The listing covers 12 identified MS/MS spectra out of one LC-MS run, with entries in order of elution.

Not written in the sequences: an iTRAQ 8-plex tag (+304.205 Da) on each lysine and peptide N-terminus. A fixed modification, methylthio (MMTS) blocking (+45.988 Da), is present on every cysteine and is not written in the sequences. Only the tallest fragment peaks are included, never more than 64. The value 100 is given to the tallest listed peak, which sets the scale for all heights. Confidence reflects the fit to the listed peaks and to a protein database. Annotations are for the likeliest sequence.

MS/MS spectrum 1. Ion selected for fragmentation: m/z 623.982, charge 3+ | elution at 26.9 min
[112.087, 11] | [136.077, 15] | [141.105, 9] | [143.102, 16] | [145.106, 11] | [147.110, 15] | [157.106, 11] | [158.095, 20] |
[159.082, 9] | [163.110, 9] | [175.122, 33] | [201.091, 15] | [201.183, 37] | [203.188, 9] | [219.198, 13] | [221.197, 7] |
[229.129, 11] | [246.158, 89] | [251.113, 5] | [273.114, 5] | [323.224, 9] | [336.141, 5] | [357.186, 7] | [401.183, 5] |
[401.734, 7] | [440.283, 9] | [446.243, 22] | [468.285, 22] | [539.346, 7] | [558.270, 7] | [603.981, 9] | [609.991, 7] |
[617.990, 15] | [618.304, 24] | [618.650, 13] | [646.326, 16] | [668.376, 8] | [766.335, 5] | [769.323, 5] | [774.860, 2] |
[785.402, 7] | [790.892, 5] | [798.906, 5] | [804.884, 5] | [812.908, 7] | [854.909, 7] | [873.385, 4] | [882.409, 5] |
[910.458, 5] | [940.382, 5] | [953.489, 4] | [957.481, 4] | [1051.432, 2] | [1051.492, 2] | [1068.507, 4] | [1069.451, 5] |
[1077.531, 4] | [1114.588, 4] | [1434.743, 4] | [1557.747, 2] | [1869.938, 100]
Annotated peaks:
112.087,immonium R-17
136.077,immonium Y
158.095,y1-17
175.122,y1
201.091,internal AE
229.129,y2-17
246.158,y2
401.183,internal ERD
440.283,a1
446.243,y4
468.285,b1
558.270,y5-17
617.990,precursor-18(3+)
646.326,y6
668.376,b3
785.402,y7-17
812.908,b11(2+)
Call: YAEERDRAEAEAR (confident, 99%)
Mods: only the fixed ones
Chemical formula: C70[13C]7H124N25[15N]O28
Calculated monoisotopic mass: 1868.9284 Da
Residues the ladder does not order: A2-E3, E4-R7, A8-E9, A10-E11

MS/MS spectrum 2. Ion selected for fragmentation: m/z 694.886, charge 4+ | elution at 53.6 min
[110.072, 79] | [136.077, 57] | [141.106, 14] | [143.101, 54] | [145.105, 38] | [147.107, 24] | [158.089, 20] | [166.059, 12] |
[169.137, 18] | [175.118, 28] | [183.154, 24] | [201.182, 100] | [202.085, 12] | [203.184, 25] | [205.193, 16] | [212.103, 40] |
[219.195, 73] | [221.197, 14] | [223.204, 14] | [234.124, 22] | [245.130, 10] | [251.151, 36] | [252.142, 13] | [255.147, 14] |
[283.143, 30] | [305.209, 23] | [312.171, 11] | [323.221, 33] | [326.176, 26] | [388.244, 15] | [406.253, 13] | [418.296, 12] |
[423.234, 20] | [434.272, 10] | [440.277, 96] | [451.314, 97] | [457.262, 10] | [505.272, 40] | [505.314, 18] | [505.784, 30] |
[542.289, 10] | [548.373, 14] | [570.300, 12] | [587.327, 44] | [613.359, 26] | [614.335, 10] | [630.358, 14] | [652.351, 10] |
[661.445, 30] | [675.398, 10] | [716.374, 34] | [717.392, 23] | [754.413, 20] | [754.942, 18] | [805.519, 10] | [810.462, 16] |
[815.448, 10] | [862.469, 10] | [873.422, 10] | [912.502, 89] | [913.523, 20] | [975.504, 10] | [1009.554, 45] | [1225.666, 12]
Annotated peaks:
110.072,immonium H
175.118,y1
255.147,y2-17
326.176,y3-17
418.296,b1
423.234,y4-17
505.272,y9(2+)
570.300,y5-17
587.327,y5
716.374,y6
754.413,b12(2+)
815.448,y7
912.502,y8
1009.554,y9
1225.666,b9
Call: LHLSGIDANPNALFPPVEFPAPR (fairly confident, 90%)
Mods: only the fixed ones
Chemical formula: C122[13C]7H198N33[15N]O34
Calculated monoisotopic mass: 2775.5015 Da
Protein match: Fatty acid synthase (FASN, P49327)
Location: 803-825
Residues the ladder does not order: H2-N9, P10-A12, L13-F14, F19-P22

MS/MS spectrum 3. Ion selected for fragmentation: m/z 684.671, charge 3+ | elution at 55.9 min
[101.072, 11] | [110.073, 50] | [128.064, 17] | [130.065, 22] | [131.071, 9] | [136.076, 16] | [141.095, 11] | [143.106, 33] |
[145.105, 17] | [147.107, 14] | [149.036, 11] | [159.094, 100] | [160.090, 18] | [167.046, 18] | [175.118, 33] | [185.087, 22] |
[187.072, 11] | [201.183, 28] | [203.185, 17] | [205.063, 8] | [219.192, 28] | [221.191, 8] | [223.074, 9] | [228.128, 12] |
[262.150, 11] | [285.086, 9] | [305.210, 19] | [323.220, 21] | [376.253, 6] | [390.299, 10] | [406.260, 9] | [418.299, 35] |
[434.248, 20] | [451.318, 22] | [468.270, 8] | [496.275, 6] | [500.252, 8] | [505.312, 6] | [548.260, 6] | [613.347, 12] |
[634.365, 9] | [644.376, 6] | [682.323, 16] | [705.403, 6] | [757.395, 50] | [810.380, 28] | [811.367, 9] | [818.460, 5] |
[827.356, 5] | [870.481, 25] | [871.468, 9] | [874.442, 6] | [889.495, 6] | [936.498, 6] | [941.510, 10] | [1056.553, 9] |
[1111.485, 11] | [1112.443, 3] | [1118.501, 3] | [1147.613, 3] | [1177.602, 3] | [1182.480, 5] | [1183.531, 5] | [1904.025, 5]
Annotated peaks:
101.072,immonium Q
110.073,immonium H
159.094,immonium W
175.118,y1
187.072,internal DA
262.150,y2
390.299,a1
418.299,b1
500.252,y4
613.347,y5
682.323,b3
757.395,y7
810.380,b4
870.481,y8
941.510,y9
1056.553,y10
1111.485,b6
Call: ICDQWDALGSLTHSR (confident, 99%)
Mods: only the fixed ones
Chemical formula: C80[13C]7H138N25[15N]O27S2
Calculated monoisotopic mass: 2050.9871 Da
Protein match: Alpha-actinin-4 (ACTN4, O43707)
Location: 498-512
Residues the ladder does not order: C2-D3, G9-S10, T12-H13

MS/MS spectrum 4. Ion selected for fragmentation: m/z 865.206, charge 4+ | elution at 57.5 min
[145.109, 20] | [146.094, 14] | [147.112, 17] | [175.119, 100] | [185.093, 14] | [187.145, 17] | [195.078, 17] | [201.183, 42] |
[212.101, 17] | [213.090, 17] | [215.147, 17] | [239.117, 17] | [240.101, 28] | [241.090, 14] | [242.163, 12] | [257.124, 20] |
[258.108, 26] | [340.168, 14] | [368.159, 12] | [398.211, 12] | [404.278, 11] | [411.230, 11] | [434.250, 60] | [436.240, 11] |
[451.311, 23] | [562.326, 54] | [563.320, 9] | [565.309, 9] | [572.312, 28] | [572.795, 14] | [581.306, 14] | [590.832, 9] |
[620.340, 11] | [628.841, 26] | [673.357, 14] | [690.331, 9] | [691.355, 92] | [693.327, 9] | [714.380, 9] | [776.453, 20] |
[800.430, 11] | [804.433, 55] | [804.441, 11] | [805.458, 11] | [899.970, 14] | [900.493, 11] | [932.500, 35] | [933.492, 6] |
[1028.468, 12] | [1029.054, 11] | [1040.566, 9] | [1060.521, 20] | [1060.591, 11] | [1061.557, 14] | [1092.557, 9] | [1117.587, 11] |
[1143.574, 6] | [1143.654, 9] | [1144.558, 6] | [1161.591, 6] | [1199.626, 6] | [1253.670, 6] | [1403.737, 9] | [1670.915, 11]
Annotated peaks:
175.119,y1
258.108,internal GEA
434.250,b1
620.340,y11-17(2+)
628.841,y11(2+)
673.357,b3-18
691.355,b3
804.441,b4
899.970,y16(2+)
932.500,b5
1092.557,y19(2+)
1143.574,b7-18
1144.558,b7-17
1161.591,b7
1199.626,y21(2+)
1670.915,y15
Call: EQELQQTLQQEQSVLDQLRGEAEAARR (fairly confident, 90%)
Mods: only the fixed ones
Chemical formula: C136[13C]7H241N46[15N]O52
Calculated monoisotopic mass: 3456.7864 Da
Protein match: Plectin (PLEC, Q15149)
Location: 2199-2225
Residues the ladder does not order: Q2-E3, Q9-E11, S13-D16, Q17-R26

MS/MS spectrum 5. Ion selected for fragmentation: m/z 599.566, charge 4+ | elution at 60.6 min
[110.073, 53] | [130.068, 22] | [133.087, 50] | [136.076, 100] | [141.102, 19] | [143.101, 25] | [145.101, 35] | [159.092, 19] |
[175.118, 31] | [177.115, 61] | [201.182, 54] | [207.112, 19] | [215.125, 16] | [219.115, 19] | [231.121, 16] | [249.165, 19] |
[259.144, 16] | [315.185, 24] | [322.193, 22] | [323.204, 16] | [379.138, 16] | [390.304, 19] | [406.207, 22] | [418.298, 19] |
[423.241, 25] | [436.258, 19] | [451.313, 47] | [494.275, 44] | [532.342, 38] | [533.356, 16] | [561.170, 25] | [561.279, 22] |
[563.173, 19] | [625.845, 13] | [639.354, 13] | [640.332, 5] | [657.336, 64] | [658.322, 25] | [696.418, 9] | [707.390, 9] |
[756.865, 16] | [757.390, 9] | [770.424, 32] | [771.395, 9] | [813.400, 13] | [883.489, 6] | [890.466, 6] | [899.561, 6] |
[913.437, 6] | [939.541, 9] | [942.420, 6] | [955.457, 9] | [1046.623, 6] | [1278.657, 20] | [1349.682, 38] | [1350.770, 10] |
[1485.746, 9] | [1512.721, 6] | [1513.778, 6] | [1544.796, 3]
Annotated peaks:
136.076,immonium Y
175.118,y1
259.144,y2-17
406.207,y3-17
423.241,y3
436.258,b1
494.275,y4
657.336,y5
756.865,b11(2+)
770.424,y6
883.489,y7
1278.657,b9
1349.682,b10
1512.721,b11
Call: MLDDRGNTAAYLLYAFTR (confident, 99%)
Mods: only the fixed ones
Chemical formula: C100[13C]7H167N28[15N]O31S
Calculated monoisotopic mass: 2394.2309 Da
Protein match: Arginine--tRNA ligase, cytoplasmic (RARS1, P54136)
Location: 523-540
Residues the ladder does not order: L2-A9, F16-T17

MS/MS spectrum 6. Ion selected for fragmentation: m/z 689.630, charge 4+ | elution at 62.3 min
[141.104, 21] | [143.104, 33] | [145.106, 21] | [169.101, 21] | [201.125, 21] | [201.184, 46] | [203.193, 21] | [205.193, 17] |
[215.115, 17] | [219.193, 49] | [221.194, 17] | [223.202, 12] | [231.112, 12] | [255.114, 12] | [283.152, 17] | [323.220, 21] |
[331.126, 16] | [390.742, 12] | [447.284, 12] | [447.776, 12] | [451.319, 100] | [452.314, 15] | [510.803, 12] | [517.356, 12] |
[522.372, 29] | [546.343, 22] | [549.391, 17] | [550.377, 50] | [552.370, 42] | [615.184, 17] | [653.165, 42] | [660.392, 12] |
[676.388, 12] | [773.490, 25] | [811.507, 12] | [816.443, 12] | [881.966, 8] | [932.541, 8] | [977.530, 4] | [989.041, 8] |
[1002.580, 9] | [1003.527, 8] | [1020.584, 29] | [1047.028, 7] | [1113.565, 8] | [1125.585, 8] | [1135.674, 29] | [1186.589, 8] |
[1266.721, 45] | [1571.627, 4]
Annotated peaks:
331.126,internal SQD
451.319,y1
550.377,y2
660.392,b3
773.490,b4
816.443,b11(2+)
881.966,b12(2+)
1047.028,b15(2+)
Call: NLQLLMDRVDEMSQDIVK (fairly confident, 90%)
Mods: only the fixed ones
Chemical formula: C104[13C]14H203N31[15N]2O37S2
Calculated monoisotopic mass: 2754.4869 Da
Protein match: Eukaryotic translation initiation factor 3 subunit H (EIF3H, O15372)
Location: 242-259
Residues the ladder does not order: N1-Q3, L5-E11, S13-D15

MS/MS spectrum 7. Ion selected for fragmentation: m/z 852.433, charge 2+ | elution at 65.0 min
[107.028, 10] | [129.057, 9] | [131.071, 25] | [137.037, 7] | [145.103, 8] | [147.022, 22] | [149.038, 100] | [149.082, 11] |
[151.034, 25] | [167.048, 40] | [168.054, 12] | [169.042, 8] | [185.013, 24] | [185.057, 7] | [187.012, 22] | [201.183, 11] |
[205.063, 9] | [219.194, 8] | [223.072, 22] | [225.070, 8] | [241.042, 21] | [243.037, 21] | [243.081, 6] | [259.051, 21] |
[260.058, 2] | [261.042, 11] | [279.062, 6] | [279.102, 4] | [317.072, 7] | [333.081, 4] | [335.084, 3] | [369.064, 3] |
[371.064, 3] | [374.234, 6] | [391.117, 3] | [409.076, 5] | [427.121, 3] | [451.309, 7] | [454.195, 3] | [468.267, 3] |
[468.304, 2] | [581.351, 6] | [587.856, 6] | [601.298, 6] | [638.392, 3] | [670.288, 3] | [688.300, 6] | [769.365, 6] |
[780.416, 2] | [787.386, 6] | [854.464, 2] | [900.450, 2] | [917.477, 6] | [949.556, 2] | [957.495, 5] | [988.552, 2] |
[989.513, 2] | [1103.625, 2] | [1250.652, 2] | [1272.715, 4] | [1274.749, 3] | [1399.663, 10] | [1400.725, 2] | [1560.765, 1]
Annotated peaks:
451.309,y1
670.288,b3-18
688.300,b3
769.365,b4-18
787.386,b4
900.450,b5
917.477,y5
957.495,b6
1250.652,y8
Call: CFSVLGFCK (fairly confident, 90%)
Mods: only the fixed ones
Chemical formula: C62[13C]14H122N16[15N]2O17S4
Calculated monoisotopic mass: 1702.8529 Da
Protein match: X-ray repair cross-complementing protein 5 (XRCC5, P13010)
Location: 339-347
Residues the ladder does not order: F2-S3, F7-C8

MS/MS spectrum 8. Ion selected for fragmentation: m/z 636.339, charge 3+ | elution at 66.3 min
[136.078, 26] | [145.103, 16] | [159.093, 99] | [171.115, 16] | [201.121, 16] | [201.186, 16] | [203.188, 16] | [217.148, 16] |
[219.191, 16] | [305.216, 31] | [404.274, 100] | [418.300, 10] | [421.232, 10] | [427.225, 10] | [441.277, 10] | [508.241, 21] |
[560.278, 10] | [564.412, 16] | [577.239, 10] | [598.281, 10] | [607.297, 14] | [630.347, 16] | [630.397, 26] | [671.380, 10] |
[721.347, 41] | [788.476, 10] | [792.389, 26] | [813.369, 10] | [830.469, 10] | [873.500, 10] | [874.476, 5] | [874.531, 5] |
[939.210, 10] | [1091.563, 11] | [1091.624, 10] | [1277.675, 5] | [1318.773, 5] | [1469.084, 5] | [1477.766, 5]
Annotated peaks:
159.093,immonium W
171.115,internal VA
404.274,b1
508.241,y4
607.297,y5
721.347,y6
792.389,y7
1091.563,y9
Call: VPEWWLANVACLR (confident, 99%)
Mods: only the fixed ones
Chemical formula: C81[13C]7H135N22[15N]O20S2
Calculated monoisotopic mass: 1905.9900 Da
Protein match: Acyl-coenzyme A synthetase ACSM3, mitochondrial (ACSM3, Q53FZ2)
Location: 130-142
Residues the ladder does not order: P2-W4, W5-L6, A10-R13

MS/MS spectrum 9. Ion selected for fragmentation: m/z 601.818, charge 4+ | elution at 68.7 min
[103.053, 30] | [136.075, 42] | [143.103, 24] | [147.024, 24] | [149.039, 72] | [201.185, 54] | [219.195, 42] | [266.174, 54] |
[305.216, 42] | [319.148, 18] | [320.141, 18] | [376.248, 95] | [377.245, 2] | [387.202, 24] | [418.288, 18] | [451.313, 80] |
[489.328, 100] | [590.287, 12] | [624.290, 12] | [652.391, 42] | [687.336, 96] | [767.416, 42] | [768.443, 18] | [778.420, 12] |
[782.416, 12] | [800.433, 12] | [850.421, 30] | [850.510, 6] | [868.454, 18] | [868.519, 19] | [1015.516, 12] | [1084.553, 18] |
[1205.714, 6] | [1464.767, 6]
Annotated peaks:
136.075,immonium Y
376.248,b1
451.313,y1
489.328,b2
652.391,b3
687.336,y3
767.416,b4
782.416,y4-18
868.454,b5
1015.516,b6
1084.553,b7-18
Call: ALYDTFSAFGNILSCK (fairly confident, 90%)
Mods: only the fixed ones
Chemical formula: C95[13C]14H170N24[15N]2O30S2
Calculated monoisotopic mass: 2403.2428 Da
Residues the ladder does not order: S7-L13, S14-C15

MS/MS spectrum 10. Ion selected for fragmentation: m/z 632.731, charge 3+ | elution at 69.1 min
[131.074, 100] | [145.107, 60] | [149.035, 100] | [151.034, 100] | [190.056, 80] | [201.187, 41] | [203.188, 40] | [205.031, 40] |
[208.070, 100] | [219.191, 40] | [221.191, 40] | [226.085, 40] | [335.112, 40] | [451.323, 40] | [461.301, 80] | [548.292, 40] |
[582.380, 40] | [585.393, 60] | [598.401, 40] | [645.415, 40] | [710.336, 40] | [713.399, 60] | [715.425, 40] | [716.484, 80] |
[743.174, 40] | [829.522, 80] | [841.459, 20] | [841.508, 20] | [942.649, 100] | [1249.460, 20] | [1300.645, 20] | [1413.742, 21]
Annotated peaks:
451.323,y1
461.301,b2
645.415,b4
713.399,y3
829.522,b6
841.459,y4
Call: VGLAALIIQDFK (fairly confident, 90%)
Mods: only the fixed ones
Chemical formula: C75[13C]14H150N20[15N]2O22
Calculated monoisotopic mass: 1895.1705 Da
Protein match: Probable arginine--tRNA ligase, mitochondrial (RARS2, Q5T160)
Location: 427-438
Residues the ladder does not order: V1-G2, L3-A4, A5-L6, D10-F11

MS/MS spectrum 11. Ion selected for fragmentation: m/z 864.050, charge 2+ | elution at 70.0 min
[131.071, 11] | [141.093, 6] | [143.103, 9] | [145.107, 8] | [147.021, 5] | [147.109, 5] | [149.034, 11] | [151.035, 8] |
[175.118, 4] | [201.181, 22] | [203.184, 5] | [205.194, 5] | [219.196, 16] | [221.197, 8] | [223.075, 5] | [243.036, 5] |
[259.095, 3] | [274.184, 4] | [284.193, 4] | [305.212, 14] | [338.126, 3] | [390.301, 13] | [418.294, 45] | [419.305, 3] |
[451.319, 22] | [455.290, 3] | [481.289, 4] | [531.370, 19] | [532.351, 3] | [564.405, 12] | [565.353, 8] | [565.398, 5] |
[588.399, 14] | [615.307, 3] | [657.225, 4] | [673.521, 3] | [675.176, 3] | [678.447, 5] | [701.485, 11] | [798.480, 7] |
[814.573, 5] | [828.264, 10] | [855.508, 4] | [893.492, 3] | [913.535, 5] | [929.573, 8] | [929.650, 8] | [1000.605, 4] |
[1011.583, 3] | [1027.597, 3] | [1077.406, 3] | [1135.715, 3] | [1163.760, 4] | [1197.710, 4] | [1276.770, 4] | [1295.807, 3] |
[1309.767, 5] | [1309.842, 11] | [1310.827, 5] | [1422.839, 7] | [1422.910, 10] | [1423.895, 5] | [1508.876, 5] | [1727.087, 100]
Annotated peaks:
305.212,whole tag
390.301,a1
418.294,b1
451.319,y1
564.405,y2
588.399,b3
701.485,b4
814.573,b5
913.535,y5
1276.770,b9
1727.087,precursor
Call: ILGLLDAYLK (confident, 99%)
Mods: only the fixed ones
Chemical formula: C68[13C]14H139N17[15N]2O20
Calculated monoisotopic mass: 1726.0854 Da
Protein match: Elongation factor 1-gamma (EEF1G, P26641)
Location: 138-147
Residues the ladder does not order: L2-G3, D6-Y8

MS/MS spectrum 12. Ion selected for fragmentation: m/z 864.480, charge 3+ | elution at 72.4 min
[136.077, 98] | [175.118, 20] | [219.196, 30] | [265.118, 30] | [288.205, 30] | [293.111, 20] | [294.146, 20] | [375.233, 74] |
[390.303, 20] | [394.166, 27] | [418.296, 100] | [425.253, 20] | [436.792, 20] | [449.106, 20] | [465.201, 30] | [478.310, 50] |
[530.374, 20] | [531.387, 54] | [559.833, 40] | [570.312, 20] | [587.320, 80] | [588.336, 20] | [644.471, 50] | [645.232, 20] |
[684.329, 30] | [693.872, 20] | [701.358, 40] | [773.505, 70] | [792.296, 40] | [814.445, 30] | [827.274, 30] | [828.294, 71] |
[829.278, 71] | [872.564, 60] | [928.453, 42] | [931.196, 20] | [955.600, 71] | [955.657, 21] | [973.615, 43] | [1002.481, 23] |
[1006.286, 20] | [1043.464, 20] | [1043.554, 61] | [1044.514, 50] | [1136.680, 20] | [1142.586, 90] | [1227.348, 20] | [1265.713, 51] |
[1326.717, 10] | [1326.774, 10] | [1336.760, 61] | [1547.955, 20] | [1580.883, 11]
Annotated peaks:
136.077,immonium Y
175.118,y1
265.118,internal TY
288.205,y2
293.111,internal YE
375.233,y3
390.303,a1
418.296,b1
465.201,internal TYEA
531.387,b2
587.320,y5
644.471,b3
684.329,y6-17
701.358,y6
773.505,b4
814.445,y7
872.564,b5
955.600,b6-18
973.615,b6
1136.680,b7
1142.586,y11
1265.713,b8
1326.717,y13
1336.760,b9
Call: LLLEVTYEAIVDGGINPDSLR (confident, 99%)
Mods: only the fixed ones
Chemical formula: C109[13C]7H191N28[15N]O37
Calculated monoisotopic mass: 2590.4161 Da
Protein match: Fatty acid synthase (FASN, P49327)
Location: 81-101
Residues the ladder does not order: V11-G14, P17-D18

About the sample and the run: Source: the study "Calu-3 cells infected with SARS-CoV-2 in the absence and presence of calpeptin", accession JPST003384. Derived from Homo sapiens. Conditions of this sample: strain: Calu-3; material: cells. Digestion: trypsin. Run on TripleTOF 5600.